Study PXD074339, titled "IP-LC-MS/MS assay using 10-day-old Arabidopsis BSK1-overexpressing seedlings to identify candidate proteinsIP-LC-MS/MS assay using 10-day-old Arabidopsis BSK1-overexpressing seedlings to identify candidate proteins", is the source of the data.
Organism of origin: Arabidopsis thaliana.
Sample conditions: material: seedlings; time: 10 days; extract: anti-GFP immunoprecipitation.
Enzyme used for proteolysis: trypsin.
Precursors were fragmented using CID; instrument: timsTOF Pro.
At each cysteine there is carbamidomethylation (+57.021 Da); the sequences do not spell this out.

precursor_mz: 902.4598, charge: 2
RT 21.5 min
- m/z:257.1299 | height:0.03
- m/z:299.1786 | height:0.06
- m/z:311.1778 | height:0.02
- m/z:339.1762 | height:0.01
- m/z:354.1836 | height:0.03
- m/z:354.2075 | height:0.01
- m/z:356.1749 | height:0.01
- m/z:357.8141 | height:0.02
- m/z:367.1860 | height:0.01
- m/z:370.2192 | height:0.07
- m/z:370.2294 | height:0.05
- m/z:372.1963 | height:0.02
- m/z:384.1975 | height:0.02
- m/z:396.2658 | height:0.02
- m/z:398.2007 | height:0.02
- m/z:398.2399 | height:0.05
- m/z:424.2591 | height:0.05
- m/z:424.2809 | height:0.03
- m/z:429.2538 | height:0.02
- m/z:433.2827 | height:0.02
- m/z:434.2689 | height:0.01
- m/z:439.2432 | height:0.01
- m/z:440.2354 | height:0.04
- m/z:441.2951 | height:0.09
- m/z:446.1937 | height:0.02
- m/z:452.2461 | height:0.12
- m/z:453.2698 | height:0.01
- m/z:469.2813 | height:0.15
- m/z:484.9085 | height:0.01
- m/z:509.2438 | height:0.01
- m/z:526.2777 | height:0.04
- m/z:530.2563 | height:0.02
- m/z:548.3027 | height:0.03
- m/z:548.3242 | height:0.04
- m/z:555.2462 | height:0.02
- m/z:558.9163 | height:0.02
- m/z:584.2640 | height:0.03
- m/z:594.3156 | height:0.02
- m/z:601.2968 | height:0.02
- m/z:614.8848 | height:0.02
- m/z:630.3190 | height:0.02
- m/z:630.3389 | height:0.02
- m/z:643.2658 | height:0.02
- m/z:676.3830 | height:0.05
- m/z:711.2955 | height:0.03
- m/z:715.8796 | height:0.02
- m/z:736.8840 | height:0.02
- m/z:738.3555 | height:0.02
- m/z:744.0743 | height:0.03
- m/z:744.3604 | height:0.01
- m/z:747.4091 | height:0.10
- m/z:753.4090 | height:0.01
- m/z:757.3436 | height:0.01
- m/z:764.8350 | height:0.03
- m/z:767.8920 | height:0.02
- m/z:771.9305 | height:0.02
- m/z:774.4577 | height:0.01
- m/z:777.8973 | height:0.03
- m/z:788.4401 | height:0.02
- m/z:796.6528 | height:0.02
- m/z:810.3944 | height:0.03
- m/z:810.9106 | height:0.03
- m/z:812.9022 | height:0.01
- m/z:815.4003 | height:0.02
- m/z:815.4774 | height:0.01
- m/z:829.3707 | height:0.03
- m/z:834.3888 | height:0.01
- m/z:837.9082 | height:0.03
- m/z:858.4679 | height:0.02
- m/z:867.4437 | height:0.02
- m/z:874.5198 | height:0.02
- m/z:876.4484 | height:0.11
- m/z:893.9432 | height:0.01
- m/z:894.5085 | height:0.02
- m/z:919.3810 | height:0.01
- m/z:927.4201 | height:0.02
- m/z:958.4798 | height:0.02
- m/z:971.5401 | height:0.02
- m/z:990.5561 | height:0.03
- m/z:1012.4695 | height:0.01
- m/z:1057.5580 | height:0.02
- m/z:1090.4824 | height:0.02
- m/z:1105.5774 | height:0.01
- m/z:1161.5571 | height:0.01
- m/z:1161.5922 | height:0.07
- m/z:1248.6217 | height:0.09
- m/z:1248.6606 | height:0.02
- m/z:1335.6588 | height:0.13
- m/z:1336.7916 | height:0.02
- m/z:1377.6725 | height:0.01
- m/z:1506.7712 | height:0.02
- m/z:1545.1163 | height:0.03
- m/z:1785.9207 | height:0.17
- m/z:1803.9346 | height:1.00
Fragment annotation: [(433.2827, "y4"), (548.3027, "y5 +D"), (676.3830, "y6 +Q"), (747.4091, "y7 +A"), (876.4484, "y8 +E"), (1161.5922, "y11 +GDL"), (1248.6217, "y12 +S"), (1335.6588, "y13 +S"), (810.3944, "y16++ +NAV"), (299.1786, "b3 +LAN"), (370.2192, "b4 +A"), (469.2813, "b5 +V"), (815.4003, "b9"), (971.5401, "y9-H2O"), (452.2461, "b5-NH3"), (893.9432, "precursor-NH3++"), (1803.9346, "precursor")]
Interpretation: LANAVSSGDLEAQDSKAK
Match confidence: 99%
Calculated mass: 1802.9010 Da; Error: +2.2 ppm; Share of listed intensity explained: 53%; Bonds covered: 12 of 17; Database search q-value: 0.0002; Neutral mass: 1802.905 Da; Stretches of unproven order: L1-A2, G8-D9, S15-K18